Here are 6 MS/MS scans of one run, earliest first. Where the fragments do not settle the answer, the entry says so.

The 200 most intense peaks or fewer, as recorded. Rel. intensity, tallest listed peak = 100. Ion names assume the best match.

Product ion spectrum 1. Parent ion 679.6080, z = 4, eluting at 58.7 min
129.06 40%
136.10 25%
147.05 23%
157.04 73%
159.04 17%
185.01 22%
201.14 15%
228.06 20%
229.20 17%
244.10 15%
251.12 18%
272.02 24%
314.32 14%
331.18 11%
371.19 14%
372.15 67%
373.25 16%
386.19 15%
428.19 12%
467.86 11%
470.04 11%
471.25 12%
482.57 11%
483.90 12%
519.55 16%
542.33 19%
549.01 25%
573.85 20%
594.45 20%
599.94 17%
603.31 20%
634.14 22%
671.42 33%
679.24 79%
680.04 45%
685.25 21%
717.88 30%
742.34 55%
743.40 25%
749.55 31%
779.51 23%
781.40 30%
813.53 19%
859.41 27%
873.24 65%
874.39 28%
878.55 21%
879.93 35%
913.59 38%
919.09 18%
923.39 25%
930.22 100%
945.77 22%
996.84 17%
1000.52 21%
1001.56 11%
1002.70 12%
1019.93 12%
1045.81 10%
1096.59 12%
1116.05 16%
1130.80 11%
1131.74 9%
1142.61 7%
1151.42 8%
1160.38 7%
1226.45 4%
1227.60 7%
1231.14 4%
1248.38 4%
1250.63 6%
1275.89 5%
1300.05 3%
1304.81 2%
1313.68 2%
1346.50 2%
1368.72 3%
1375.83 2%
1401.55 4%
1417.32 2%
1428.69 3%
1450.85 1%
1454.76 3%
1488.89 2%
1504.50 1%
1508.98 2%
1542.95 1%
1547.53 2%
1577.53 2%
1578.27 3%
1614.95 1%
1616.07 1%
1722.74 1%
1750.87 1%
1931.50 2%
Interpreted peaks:
y1: 147.05
y4: 372.15
y5: 471.25
y6: 542.33
y7: 671.42
y8: 742.34
y9²⁺: 428.19
y18²⁺: 879.93
b2: 129.06
b5: 386.19
b6²⁺: 251.12
b9: 859.41
b14: 1375.83
b15: 1488.89
b18²⁺: 873.24
b19²⁺: 930.22
b24³⁺: 781.40
y2-NH3: 201.14
y19-H2O²⁺: 919.09
y4+i: 373.25
y8+i: 743.40
Proposed peptides:
1. AGSGIDMKVPGQPHIAANNLAEAVPGAK with an M+2 precursor	0.80
2. AGSGIDMKVPGQPHIAAN[Deamidated]NLAEAVPGAK with an M+1 precursor	0.10
The 1 Da shift has two readings: isotope or deamidation.
Protein match: Armadillo repeat containing, X-linked 4 (Armcx4, E9PWM3)

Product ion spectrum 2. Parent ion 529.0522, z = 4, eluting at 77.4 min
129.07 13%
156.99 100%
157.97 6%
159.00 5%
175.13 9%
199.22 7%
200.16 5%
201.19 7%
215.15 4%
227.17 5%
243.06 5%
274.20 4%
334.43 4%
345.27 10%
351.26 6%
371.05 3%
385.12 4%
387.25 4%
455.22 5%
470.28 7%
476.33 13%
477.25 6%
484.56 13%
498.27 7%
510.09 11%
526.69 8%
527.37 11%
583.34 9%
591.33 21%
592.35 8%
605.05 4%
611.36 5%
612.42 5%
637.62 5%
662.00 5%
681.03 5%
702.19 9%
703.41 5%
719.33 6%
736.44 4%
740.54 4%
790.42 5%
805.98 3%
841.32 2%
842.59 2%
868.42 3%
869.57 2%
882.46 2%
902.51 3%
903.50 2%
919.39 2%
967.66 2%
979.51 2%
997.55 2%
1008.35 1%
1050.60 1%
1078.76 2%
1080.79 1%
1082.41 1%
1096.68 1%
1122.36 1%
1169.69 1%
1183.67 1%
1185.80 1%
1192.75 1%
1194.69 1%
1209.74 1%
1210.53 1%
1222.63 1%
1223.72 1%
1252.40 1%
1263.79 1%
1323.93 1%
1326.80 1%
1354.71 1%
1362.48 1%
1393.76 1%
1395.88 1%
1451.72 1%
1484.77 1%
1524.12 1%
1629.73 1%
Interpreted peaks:
y1: 175.13
y2: 274.20
y3: 345.27
y4: 476.33
y5: 591.33
y6: 719.33
y7: 790.42
y8: 919.39
b3²⁺: 129.07
b4: 385.12
b5: 498.27
b6: 611.36
b8: 868.42
b9: 967.66
b9²⁺: 484.56
b12²⁺: 662.00
y1-H2O: 156.99
y8-NH3: 902.51
a6: 583.34
y5+i: 592.35
y8-NH3+i: 903.50
Proposed peptides:
1. KGAQIIKEVLLEAQDMAVR with an M+1 precursor	0.99
Chemical formula: C92H162N26O28S; Theoretical neutral mass: 2111.1773 Da; Explained intensity: 57%; Protein match: Large ribosomal subunit protein uL22m (Mrpl22, Q8BU88)

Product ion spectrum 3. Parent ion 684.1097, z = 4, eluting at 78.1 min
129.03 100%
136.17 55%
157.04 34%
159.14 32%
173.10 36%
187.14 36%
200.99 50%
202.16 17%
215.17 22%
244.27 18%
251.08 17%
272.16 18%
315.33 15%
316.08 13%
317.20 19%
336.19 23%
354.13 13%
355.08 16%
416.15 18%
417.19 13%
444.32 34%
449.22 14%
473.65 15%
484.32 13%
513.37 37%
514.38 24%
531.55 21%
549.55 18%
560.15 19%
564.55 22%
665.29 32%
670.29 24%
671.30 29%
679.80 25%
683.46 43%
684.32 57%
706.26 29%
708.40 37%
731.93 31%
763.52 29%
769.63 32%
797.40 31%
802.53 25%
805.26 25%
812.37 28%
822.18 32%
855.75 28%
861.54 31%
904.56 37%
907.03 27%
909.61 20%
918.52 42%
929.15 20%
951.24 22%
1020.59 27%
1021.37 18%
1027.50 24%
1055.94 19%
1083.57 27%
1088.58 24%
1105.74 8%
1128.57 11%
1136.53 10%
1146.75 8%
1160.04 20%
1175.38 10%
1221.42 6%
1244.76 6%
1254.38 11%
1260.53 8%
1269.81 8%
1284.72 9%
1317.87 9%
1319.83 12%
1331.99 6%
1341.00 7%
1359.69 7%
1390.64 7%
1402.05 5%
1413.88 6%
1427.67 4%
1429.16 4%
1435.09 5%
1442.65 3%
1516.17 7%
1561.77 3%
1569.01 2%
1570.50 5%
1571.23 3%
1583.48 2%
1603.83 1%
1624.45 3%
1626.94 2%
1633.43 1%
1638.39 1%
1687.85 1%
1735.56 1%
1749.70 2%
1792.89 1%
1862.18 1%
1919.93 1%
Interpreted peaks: none made
Proposed peptides: unidentified

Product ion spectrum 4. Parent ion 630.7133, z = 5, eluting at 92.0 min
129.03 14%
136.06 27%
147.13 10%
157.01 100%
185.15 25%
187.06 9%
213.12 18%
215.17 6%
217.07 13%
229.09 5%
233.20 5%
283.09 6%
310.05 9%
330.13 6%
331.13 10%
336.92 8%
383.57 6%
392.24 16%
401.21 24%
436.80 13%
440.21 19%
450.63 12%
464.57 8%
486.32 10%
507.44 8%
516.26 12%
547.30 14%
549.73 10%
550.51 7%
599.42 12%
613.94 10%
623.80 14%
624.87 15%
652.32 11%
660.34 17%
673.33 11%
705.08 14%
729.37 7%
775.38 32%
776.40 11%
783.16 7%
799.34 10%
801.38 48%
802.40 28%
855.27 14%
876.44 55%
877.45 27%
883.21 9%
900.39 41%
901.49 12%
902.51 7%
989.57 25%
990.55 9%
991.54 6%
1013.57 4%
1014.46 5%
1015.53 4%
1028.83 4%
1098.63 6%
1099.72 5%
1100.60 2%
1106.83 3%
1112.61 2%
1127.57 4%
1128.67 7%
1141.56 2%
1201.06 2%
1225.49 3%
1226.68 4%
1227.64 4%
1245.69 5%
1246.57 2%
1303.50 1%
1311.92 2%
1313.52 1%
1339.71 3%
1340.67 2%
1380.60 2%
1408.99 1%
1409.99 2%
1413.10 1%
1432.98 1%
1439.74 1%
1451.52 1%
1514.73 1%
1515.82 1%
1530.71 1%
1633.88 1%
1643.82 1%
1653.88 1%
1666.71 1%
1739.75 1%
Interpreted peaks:
y1: 147.13
y3: 440.21
y5: 652.32
y6: 799.34
y9: 1098.63
y9²⁺: 549.73
y10: 1245.69
y10²⁺: 623.80
y11²⁺: 705.08
y14²⁺: 855.27
y20²⁺: 1201.06
b2: 213.12
b11: 1226.68
b11²⁺: 613.94
b12: 1339.71
b16: 1739.75
y1-H2O: 129.03
b14-H2O²⁺: 775.38
a2: 185.15
imm. Y: 136.06
y10+i: 1246.57
b12+i: 1340.67
Proposed peptides:
1. VLFDAVCNHLNLVEGDYFGLEFPDHRK with an M+2 precursor	0.98
Chemical formula: C144H211N37O41S; Theoretical neutral mass: 3146.5284 Da; Explained intensity: 26%; Protein match: FERM, ARHGEF and pleckstrin domain-containing protein 1 (Farp1, F8VPU2)

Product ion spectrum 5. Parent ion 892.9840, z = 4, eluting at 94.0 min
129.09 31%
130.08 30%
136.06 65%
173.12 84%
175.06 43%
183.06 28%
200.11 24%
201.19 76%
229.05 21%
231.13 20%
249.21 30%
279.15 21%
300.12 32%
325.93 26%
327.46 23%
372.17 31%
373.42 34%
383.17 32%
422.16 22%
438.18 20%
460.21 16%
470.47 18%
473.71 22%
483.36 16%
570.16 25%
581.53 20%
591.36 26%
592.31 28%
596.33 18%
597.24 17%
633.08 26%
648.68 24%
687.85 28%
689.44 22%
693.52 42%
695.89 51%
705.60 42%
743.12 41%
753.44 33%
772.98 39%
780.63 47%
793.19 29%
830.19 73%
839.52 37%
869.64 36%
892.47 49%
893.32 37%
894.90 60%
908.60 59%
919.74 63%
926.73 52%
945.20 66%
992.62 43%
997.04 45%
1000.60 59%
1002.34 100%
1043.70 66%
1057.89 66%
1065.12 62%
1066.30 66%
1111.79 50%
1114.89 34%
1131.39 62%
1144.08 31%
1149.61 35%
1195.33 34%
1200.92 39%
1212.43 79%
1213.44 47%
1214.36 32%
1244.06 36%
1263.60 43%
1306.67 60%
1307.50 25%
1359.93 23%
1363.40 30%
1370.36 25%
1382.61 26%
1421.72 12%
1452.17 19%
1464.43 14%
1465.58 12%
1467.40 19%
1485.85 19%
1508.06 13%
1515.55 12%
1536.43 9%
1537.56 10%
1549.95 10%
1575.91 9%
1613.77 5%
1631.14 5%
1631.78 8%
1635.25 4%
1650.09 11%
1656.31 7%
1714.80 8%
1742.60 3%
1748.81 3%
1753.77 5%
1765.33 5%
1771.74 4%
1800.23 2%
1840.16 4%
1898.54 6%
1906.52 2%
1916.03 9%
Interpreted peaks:
y1: 175.06
y13²⁺: 780.63
y14²⁺: 830.19
y16²⁺: 945.20
y17²⁺: 1002.34
y19²⁺: 1131.39
y20²⁺: 1212.43
y21²⁺: 1263.60
y22²⁺: 1306.67
y28²⁺: 1635.25
b2: 201.19
b3: 300.12
b5²⁺: 279.15
b10: 1043.70
y8-H2O: 992.62
b2-H2O: 183.06
b6-H2O: 596.33
b29-H2O²⁺: 1631.78
a2: 173.12
imm. Y: 136.06
Proposed peptides:
1. SIVEQGTIQSTYEQN[Deamidated]TEVAVEIHRLNLLLLR with an M+1 precursor	0.40
2. SIVEQGTIQSTYEQNTEVAVEIHRLNLLLLR with an M+2 precursor	0.30
3. SIVEQGTIQSTYEQNTEVAVEIHRLN[Deamidated]LLLLR with an M+1 precursor	0.10
4. SIVEQGTIQSTYEQ[Deamidated]NTEVAVEIHRLNLLLLR with an M+1 precursor	0.05
The 1 Da shift has two readings: isotope or deamidation.
Protein match: Vacuolar protein sorting 13D (Vps13d, B1ART2)

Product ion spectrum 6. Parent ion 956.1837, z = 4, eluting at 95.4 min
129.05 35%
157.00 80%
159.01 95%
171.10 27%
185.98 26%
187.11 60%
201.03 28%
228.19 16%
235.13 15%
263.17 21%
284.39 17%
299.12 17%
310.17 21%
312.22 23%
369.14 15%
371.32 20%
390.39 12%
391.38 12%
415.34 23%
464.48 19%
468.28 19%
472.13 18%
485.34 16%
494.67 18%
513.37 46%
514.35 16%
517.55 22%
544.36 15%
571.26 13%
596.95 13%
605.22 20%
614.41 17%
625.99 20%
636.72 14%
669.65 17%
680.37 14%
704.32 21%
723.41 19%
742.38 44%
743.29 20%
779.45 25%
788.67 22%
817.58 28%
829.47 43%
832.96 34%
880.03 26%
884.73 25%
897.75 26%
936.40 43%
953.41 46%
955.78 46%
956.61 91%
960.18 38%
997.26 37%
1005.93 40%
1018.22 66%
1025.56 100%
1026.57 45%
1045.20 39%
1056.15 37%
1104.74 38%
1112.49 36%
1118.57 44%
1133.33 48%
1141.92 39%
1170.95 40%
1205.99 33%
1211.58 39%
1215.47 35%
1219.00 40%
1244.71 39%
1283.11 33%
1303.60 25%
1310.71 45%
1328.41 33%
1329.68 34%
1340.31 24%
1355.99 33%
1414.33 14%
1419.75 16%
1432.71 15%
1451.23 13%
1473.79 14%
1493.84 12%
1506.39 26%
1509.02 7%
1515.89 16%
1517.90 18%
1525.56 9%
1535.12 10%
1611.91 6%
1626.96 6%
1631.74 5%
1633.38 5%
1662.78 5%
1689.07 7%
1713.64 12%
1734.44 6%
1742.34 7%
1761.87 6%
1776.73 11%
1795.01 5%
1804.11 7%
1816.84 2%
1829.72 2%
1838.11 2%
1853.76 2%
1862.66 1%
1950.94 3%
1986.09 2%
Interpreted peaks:
y2: 312.22
y3: 369.14
y6: 742.38
y7: 829.47
y7²⁺: 415.34
y9: 1025.56
y9²⁺: 513.37
y10: 1211.58
y25³⁺: 953.41
y26³⁺: 997.26
y29³⁺: 1112.49
y33²⁺: 1853.76
b2: 171.10
b3: 299.12
b5: 485.34
b14: 1525.56
b15: 1662.78
b16: 1761.87
b5-NH3: 468.28
y1-H2O or y2²⁺: 157.00
imm. W: 159.01
y6+i: 743.29
y9+i: 1026.57
Proposed peptides:
1. LGQGEPTFMNSTVYHVPDVADMDCWPVSPEFGHR with an M+3 precursor	0.90
Chemical formula: C169H244N44O52S3; Theoretical neutral mass: 3817.6963 Da; Explained intensity: 29%; Protein match: tRNA (34-2'-O)-methyltransferase regulator WDR6 (Wdr6, Q99ME2)

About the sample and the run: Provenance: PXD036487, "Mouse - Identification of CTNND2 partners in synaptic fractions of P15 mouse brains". Species sampled: Mus musculus. The study seeks binding partners of the synaptic protein CTNND2 (delta-catenin) in developing synapses. Synaptic membrane fractions from postnatal day 15 mouse brains were immunoprecipitated with an anti-CTNND2 antibody or control rabbit IgG, and the bound proteins were identified by LC-MS/MS. Conditions of this sample: strain: Swiss; material: brain synaptic membrane fraction; time: postnatal day 15. Proteolysis: trypsin. Instrument: Orbitrap Fusion, HCD. Expect fragment mass errors of up to 0.5 m/z.